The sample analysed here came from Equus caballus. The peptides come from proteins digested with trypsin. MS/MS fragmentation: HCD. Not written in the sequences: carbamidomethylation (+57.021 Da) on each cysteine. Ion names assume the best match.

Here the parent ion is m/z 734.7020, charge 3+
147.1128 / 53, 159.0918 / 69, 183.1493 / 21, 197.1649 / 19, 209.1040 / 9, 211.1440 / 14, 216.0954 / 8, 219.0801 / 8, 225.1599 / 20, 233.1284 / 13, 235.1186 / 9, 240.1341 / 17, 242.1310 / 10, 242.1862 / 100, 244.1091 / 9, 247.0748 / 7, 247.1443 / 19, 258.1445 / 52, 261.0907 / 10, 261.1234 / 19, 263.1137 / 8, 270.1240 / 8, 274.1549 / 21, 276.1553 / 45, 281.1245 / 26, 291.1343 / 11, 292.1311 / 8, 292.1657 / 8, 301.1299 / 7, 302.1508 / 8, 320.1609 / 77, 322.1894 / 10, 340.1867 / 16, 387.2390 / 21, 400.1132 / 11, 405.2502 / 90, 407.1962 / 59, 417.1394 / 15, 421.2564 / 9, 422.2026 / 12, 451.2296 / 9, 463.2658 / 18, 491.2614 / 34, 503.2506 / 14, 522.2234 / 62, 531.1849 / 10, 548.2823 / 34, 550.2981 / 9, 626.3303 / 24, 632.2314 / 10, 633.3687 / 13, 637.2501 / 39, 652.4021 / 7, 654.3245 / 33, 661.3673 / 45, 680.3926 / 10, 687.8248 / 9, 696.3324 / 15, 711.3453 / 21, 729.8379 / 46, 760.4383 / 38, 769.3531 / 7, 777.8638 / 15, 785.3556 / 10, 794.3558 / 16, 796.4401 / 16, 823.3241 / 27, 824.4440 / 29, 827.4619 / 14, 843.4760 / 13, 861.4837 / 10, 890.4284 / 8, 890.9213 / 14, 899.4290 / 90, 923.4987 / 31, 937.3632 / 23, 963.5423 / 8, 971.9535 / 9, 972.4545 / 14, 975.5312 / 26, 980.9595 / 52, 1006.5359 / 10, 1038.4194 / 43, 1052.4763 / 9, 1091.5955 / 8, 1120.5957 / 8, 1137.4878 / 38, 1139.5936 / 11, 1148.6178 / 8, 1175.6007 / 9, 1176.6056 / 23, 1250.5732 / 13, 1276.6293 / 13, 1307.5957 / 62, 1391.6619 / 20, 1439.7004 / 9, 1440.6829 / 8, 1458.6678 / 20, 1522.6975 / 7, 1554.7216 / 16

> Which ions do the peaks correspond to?
147.11 y1, 276.16 y2, 407.20 y3, 522.22 y4, 637.25 y5, 823.32 y6, 1038.42 y8, 1458.67 y12, 729.84 y12++, 794.36 y13++, 899.43 y15++, 980.96 y16++, 242.19 b2, 405.25 b3, 633.37 b11++, 258.14 y2-H2O, 785.36 y13-H2O++, 890.43 y15-H2O++, 890.92 y15-NH3++, 971.95 y16-H2O++, 972.45 y16-NH3++, 225.16 b2-NH3, 387.24 b3-H2O, 183.15 PI-CO internal, 211.14 PI internal, 219.08 DM-CO internal, 233.13 YP-CO internal, 247.07 DM internal, 261.09 ME internal, 261.12 YP internal, 292.17 KY internal, 301.13 NW internal, 340.19 PIE internal, 417.14 WDD internal, 421.26 HGII internal, 503.25 YPIE internal, 531.18 NWDD internal, 159.09 immonium W

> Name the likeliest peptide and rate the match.
LKYPIEHGIITNWDDMEK
Confidence in the match: 99%

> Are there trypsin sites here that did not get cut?
Yes: after K2 (1 in all).

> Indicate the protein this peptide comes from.
Actin alpha 2, smooth muscle (ACTA2, A0A3Q2GRY2), residues 88 to 105 (other genes whose proteins hold it: 4).

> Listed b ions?
b2, b3 and b11.

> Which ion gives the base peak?
m/z 242.1862 is identified as b2, representing the first 2 residues (LK), charge 1+.